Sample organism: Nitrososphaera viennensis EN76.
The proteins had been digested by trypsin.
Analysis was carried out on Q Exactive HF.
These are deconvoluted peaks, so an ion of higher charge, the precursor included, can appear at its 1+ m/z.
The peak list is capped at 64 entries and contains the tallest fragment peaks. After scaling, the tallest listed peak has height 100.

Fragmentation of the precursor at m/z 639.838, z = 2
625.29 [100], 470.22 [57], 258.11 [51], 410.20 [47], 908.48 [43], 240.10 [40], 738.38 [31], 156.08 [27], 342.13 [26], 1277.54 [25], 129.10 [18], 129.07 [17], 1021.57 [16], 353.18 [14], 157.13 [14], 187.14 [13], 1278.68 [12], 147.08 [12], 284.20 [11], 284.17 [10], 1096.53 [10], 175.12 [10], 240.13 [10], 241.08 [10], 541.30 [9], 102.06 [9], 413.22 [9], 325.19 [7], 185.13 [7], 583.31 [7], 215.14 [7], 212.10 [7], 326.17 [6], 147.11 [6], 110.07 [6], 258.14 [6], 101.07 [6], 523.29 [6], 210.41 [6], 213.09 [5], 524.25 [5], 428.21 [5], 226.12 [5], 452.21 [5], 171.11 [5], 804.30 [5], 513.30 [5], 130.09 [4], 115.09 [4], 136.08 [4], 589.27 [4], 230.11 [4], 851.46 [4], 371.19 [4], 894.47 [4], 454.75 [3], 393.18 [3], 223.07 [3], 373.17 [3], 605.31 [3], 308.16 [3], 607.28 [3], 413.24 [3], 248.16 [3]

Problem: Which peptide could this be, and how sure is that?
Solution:
* EQIGLIPDEKH, 99%

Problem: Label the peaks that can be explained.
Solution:
immonium Q 101.07
a1 102.06
immonium H 110.07
y1 156.08
internal-IG 171.11
internal-PD 213.09
a2 230.11
b2-H2O 240.10
internal-EK-H2O 240.13
b2-NH3 241.08
b2 258.11
internal-EK 258.14
y2 284.17
internal-IGL 284.20
internal-PDE 342.13
b3-H2O 353.18
b3 371.19
internal-DEK 373.17
b4-H2O 410.20
y3 413.22
b4 428.21
y8++ 454.75
internal-PDEK 470.22
a5 513.30
b5-H2O 523.29
b5 541.30
y5-H2O 607.28
y5 625.29
y6 738.38
y7 851.46
y8 908.48
y9 1021.57

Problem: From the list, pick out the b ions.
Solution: b2, b3, b4 and b5.

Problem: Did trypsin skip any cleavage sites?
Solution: Count: 1. Location: after K10.